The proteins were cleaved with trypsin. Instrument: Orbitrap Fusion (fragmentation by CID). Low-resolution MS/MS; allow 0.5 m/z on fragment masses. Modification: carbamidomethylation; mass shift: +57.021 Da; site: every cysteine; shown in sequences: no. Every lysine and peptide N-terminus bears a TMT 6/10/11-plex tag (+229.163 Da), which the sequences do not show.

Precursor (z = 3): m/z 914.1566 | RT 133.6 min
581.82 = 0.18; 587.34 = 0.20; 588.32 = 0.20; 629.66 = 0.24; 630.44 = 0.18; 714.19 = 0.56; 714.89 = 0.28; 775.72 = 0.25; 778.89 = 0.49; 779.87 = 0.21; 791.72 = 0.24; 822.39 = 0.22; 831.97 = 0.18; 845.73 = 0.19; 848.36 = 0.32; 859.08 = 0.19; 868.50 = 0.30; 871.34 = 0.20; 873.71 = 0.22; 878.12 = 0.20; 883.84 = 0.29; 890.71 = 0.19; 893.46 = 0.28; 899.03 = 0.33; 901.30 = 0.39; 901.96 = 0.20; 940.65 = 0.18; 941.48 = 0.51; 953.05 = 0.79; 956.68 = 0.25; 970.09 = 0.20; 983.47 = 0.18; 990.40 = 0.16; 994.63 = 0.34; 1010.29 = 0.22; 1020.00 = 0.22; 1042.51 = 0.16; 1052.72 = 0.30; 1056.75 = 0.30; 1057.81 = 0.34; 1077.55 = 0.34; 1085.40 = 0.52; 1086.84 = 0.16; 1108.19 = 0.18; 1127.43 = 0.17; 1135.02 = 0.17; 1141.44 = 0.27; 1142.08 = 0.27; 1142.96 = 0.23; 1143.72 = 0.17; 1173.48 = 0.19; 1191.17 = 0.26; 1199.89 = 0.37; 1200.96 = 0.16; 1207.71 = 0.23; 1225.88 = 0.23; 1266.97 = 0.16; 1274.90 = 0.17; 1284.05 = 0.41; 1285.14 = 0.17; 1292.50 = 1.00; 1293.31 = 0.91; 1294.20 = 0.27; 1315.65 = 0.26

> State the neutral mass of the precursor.
Take the m/z, subtract 1.00728, multiply what remains by 3, and you get 2739.448 Da.

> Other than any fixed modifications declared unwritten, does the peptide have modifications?
Negative.

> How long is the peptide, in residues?
19 residues.

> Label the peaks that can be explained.
940.65	y8
714.19	y10^2 +KE
778.89	y11^2 +E
956.68	y14^2 +NLE
1077.55	y16^2 +LE
587.34	b3 +NEN
901.30	b11^2
1141.44	b15^2
1284.05	b18^2 +VSV

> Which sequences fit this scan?
NENLENLEEKEYFGIVSVR [fairly high, 95%]